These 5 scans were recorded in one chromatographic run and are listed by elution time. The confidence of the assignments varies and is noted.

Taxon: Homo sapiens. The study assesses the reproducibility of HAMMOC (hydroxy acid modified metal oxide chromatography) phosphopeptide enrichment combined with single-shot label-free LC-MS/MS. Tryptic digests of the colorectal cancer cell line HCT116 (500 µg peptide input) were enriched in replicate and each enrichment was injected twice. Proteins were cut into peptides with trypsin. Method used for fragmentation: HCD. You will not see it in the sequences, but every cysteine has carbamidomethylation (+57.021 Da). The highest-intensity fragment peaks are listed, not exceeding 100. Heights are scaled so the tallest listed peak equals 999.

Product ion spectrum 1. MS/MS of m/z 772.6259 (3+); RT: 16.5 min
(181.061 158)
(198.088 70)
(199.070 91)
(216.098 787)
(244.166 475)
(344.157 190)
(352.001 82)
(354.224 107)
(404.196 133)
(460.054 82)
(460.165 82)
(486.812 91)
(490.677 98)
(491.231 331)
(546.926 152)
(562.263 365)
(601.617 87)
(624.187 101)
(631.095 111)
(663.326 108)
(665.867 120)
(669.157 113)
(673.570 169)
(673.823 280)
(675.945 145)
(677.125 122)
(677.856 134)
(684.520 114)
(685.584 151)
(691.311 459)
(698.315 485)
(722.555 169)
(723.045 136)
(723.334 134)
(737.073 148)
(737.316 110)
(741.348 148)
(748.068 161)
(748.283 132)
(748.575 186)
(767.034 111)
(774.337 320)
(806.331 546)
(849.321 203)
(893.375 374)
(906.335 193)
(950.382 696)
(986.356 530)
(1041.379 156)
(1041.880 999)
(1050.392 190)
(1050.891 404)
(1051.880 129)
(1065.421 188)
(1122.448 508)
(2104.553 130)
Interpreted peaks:
mz,ion
244.166,y2 +PK
404.196,y3 +C
491.231,y4 +S
562.263,y5 +A
691.311,y6 +E
806.331,y7 +D
893.375,y8 +S
950.382,y9 +G
1065.421,y10 +D
1122.448,y11 +G
849.321,y16 2+
906.335,y17 2+ +N
986.356,y18 2+ +C
1050.392,y19 2+ +Q
216.098,b2 +SQ
344.157,b3 +Q
1041.379,y19-H2O 2+
1041.880,y19-NH3 2+
198.088,b2-H2O
199.070,b2-NH3
1050.891,y19 2+ M+1
Ranked matches:
#1 SQQCNGKDDCGDGSDEASCPK as its M+1 isotope, high

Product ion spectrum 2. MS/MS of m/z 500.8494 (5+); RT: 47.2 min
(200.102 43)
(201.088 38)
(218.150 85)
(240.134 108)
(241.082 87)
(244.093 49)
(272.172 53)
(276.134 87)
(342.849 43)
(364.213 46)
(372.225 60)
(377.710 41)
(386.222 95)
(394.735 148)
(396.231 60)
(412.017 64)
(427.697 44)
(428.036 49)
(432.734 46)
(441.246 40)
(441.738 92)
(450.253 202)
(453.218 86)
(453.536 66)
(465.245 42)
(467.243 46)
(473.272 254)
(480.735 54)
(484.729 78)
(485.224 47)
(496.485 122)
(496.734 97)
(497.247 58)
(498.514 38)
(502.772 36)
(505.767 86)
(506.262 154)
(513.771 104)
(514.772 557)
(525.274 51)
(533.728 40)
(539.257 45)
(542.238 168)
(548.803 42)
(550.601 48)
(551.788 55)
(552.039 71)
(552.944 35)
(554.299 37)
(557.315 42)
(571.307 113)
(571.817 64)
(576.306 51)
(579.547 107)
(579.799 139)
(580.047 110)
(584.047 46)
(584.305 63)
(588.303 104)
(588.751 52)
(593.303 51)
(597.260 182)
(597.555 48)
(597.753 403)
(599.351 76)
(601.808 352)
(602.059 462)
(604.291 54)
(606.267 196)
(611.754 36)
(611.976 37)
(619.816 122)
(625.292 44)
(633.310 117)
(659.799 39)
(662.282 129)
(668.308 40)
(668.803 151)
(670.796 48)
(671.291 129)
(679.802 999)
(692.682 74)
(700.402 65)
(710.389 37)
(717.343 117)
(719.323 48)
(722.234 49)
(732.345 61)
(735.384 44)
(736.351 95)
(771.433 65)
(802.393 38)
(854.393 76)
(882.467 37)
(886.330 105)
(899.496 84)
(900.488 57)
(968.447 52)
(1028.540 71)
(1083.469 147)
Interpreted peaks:
mz,ion
218.150,y2 +AK
473.272,y5 +GPT
588.303,y6 +D
717.343,y7 +E
854.393,y8 +H
427.697,y8 2+
968.447,y9 +N
484.729,y9 2+
1083.469,y10 +D
542.238,y10 2+
606.267,y11 2+ +Q
679.802,y12 2+ +F
453.536,y12 3+
736.351,y13 2+ +I
372.225,b3 +KKD
599.351,b5 +QV
700.402,b6 +T
771.433,b7 +A
386.222,b7 2+
899.496,b8 +Q
450.253,b8 2+
1028.540,b9 +E
514.772,b9 2+
571.307,b10 2+ +I
533.728,y10-NH3 2+
597.260,y11-H2O 2+
597.753,y11-NH3 2+
670.796,y12-H2O 2+
671.291,y12-NH3 2+
377.710,b7-NH3 2+
882.467,b8-NH3
441.246,b8-H2O 2+
441.738,b8-NH3 2+
505.767,b9-H2O 2+
506.262,b9-NH3 2+
497.247,precursor-NH3 5+
200.102,int. AQ
244.093,int. DQ
276.134,int. FQ
Ranked matches:
#1 KKDQVTAQEIFQDNHEDGPTAK as its M+1 isotope, high

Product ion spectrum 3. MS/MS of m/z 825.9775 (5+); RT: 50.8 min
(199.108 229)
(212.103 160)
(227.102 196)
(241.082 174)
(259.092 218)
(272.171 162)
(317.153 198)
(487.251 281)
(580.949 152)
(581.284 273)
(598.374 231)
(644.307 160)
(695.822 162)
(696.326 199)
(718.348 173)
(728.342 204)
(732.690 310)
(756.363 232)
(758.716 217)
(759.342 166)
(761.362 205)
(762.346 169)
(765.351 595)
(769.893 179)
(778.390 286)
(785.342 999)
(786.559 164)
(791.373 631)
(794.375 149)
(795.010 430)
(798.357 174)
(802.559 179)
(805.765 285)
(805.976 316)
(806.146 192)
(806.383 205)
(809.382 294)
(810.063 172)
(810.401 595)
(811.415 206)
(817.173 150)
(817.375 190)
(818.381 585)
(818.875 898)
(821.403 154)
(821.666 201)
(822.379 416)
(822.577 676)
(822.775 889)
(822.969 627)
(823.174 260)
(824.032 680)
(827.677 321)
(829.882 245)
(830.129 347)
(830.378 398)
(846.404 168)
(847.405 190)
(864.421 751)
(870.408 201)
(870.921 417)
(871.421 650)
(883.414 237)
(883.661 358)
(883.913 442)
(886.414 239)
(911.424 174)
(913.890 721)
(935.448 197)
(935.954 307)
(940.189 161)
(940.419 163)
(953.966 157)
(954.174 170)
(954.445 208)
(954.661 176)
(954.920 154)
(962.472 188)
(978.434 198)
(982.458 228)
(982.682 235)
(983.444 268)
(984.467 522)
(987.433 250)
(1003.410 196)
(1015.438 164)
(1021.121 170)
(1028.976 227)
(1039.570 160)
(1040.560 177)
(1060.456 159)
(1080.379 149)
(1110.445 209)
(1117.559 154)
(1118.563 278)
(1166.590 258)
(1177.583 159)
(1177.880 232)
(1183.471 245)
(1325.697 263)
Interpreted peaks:
mz,ion
487.251,y4
1110.445,y9
785.342,y13 2+
913.890,y16 2+ +GAE
987.433,y17 2+ +F
199.108,b2 +TP
809.382,b8
962.472,b17 2+
317.153,y5-NH3 2+
978.434,y17-H2O 2+
791.373,b8-H2O
1177.583,b11-NH3
953.966,b17-NH3 2+
822.379,precursor-NH3 5+
822.577,precursor-NH3 5+ M+1
822.775,precursor-NH3 5+ M+2
822.969,precursor-NH3 5+ M+3
Ranked matches:
#1 TPNGPNIDKKEEDLEDKNNFGAEPPHQNGECYPNEK as its M+1 isotope, low

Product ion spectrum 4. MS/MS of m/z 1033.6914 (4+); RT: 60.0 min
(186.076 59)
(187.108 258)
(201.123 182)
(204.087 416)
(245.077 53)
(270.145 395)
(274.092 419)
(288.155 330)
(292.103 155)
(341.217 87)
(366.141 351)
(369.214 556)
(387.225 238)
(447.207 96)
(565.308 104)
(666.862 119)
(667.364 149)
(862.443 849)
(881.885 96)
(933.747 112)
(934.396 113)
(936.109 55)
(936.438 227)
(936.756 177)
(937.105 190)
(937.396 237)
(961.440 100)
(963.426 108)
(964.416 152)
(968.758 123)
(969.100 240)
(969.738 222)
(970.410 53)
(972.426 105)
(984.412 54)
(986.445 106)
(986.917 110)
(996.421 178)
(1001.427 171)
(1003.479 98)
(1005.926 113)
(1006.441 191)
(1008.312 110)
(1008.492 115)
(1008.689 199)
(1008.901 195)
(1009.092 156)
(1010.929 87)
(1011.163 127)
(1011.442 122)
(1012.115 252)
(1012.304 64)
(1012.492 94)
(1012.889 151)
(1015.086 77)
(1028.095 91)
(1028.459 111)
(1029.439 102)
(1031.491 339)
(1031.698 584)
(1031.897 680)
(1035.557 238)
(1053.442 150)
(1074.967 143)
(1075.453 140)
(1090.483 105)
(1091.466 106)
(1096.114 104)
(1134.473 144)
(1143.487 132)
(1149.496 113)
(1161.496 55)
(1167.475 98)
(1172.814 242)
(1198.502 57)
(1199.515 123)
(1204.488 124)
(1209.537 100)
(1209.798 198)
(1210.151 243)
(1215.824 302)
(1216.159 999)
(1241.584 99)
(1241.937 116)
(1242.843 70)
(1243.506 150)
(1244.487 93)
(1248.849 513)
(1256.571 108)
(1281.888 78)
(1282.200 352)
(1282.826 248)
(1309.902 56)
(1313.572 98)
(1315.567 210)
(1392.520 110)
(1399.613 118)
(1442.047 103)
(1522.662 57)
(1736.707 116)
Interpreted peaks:
mz,ion
565.308,y4
862.443,y7 +PAE
1736.707,y16
937.396,y17 2+ +H
1005.926,y18 2+ +H
1199.515,y21 2+ +LHH
1313.572,y23 2+ +DL
1399.613,y25 2+ +GD
1096.114,y29 3+
1134.473,y30 3+ +D
1172.814,y31 3+ +D
1215.824,y32 3+ +E
1248.849,y33 3+ +V
1281.888,y34 3+ +V
1315.567,y35 3+ +T
986.917,y35 4+
187.108,b2 +SV
288.155,b3 +T
387.225,b4 +V
270.145,b3-H2O
369.214,b4-H2O
1216.159,y32 3+ M+1
Ranked matches:
#1 SVTVVEDDEDEDGDDLLHHHHGSHCSSSGDPAEYNLR as its M+1 isotope, high

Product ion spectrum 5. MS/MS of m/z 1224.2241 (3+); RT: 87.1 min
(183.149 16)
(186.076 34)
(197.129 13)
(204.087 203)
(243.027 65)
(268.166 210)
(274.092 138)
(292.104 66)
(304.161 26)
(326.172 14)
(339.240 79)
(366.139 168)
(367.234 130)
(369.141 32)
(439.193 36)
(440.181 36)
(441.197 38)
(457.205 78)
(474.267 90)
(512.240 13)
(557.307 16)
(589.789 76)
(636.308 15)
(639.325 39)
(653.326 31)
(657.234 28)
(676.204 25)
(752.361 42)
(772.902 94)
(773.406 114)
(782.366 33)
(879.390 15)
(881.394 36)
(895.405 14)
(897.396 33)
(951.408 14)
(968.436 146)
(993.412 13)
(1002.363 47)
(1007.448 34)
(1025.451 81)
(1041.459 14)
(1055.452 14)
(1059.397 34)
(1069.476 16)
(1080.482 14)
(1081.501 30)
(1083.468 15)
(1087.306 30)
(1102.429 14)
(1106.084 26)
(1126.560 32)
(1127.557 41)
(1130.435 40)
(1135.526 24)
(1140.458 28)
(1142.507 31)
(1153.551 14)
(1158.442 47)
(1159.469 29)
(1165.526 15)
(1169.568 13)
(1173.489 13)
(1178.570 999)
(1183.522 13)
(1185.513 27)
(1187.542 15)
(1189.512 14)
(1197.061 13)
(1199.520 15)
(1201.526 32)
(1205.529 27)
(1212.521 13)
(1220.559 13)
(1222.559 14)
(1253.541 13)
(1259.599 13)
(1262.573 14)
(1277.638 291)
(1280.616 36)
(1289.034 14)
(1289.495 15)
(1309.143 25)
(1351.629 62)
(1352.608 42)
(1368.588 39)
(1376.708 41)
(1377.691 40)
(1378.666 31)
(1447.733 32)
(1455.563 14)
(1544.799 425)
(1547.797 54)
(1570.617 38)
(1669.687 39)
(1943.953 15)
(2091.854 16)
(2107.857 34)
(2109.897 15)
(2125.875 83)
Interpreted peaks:
mz,ion
304.161,y2 +ER
474.267,y4 +AV
752.361,y6 +YD
881.394,y7 +E
1178.570,y10 +PLS
589.789,y10 2+
1277.638,y11 +V
639.325,y11 2+
1376.708,y12 +V
1447.733,y13 +A
1544.799,y14 +P
772.902,y14 2+
457.205,b4
653.326,b6 +PV
782.366,b7 +E
897.396,b8 +D
968.436,b9 +A
1025.451,b10 +G
1351.629,b14
1187.542,y22-NH3 2+
369.141,b3-NH3
439.193,b4-H2O
440.181,b4-NH3
879.390,b8-H2O
951.408,b9-NH3
1007.448,b10-H2O
1262.573,b13-H2O
197.129,int. PV
268.166,int. APV
326.172,int. PVE
367.234,int. VPAV
441.197,int. PVED
512.240,int. PVEDA
773.406,y14 2+ M+1
Ranked matches:
#1 QEQAPVEDAGPTGAN[+0.9840]EDDSDVPAVVPLSEYDAVER, moderate
#2 QEQAPVEDAGPTGANEDDSDVPAVVPLSEYDAVER as its M+1 isotope, very low